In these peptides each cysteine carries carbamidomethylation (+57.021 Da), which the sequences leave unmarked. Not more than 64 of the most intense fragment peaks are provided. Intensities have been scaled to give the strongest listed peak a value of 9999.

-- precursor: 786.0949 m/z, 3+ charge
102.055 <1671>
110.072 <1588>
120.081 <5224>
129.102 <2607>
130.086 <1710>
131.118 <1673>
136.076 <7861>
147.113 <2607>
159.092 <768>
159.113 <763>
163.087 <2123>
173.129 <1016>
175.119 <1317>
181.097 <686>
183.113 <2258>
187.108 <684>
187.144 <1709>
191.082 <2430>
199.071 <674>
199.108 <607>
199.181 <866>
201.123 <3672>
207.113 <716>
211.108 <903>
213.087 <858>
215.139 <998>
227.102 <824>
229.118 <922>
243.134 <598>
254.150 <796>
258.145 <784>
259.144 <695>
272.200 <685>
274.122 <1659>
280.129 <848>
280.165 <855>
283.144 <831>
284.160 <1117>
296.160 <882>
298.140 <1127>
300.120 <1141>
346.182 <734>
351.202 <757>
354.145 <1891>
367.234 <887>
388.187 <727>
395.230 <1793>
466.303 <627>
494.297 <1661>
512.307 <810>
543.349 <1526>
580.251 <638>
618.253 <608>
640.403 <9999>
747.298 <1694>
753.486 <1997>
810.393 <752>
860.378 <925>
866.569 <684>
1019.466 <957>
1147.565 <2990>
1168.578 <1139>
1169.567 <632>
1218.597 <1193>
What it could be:
#1 LCASDAELSETLSLLLPPTVVK, 90%
Modifications: only the fixed ones
Calculated mass: 2355.2607 Da
Error: +0.9 ppm
Share of listed intensity explained: 35%
Measured neutral mass: 2355.263 Da
Specificity: one end was not made by the enzyme
Fragment matches:
102.055 <1671> (immonium E)
110.072 <1588> (?)
120.081 <5224> (?)
129.102 <2607> (y1-H2O)
130.086 <1710> (y1-NH3)
131.118 <1673> (?)
136.076 <7861> (?)
147.113 <2607> (y1)
159.092 <768> (?)
159.113 <763> (?)
163.087 <2123> (?)
173.129 <1016> (y3^2)
175.119 <1317> (?)
181.097 <686> (?)
183.113 <2258> (?)
187.108 <684> (?)
187.144 <1709> (?)
191.082 <2430> (?)
199.071 <674> (?)
199.108 <607> (?)
199.181 <866> (?)
201.123 <3672> (?)
207.113 <716> (?)
211.108 <903> (?)
213.087 <858> (?)
215.139 <998> (y4-NH3^2)
227.102 <824> (?)
229.118 <922> (?)
243.134 <598> (?)
254.150 <796> (?)
258.145 <784> (?)
259.144 <695> (?)
272.200 <685> (?)
274.122 <1659> (b2)
280.129 <848> (?)
280.165 <855> (?)
283.144 <831> (?)
284.160 <1117> (?)
296.160 <882> (internal-PPT)
298.140 <1127> (?)
300.120 <1141> (?)
346.182 <734> (?)
351.202 <757> (?)
354.145 <1891> (?)
367.234 <887> (?)
388.187 <727> (?)
395.230 <1793> (internal-PPTV)
466.303 <627> (?)
494.297 <1661> (internal-PPTVV)
512.307 <810> (?)
543.349 <1526> (y5)
580.251 <638> (?)
618.253 <608> (b6)
640.403 <9999> (y6)
747.298 <1694> (b7)
753.486 <1997> (y7)
810.393 <752> (?)
860.378 <925> (b8)
866.569 <684> (y8)
1019.466 <957> (?)
1147.565 <2990> (?)
1168.578 <1139> (?)
1169.567 <632> (?)
1218.597 <1193> (?)

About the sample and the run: This one is from Rattus norvegicus. Sample details: method: nanoLC-MS/MS, data-dependent acquisition, label-free. Proteins were digested with trypsin.